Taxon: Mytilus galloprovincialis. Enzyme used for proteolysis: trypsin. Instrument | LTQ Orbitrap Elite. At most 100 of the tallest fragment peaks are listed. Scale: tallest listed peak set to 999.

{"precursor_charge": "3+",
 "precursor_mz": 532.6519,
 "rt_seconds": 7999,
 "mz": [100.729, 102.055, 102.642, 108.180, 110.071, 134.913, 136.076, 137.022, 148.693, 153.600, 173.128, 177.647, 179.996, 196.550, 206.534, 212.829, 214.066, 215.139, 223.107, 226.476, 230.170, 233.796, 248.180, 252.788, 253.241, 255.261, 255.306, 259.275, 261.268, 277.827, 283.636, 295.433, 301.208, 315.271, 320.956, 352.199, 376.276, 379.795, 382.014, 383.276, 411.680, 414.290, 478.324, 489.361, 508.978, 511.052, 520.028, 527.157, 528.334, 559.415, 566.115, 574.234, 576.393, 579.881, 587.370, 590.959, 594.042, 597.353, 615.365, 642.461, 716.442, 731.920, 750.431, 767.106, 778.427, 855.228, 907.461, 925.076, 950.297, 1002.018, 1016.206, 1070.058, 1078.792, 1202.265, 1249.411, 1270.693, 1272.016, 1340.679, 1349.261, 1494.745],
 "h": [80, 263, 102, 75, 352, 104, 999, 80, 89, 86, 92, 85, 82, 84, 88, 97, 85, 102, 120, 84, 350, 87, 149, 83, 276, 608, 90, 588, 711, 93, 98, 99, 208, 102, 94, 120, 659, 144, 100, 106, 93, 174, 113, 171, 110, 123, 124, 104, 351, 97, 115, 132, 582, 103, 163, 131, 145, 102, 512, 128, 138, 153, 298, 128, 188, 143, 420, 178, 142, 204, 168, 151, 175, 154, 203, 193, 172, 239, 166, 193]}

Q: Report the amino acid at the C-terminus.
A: Lysine, K.

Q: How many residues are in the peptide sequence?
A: Residue count: 10.

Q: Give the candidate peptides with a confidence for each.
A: [TMT6plex]-ALNSYELSIK[TMT6plex], probability 0.99

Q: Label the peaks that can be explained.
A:
imm E 102.055
imm Y 136.076
cleaved tag 230.170
b1+ 301.208
y1+ 376.276
b2+ 414.290
y2+ 489.361
b3+ 528.334
y3+ 576.393
a4+ 587.370
b4-H2O+ 597.353
b4+ 615.365
a5+ 750.431
b5+ 778.427
b6+ 907.461

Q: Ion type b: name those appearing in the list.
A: b1, b2, b3, b4, b5 and b6.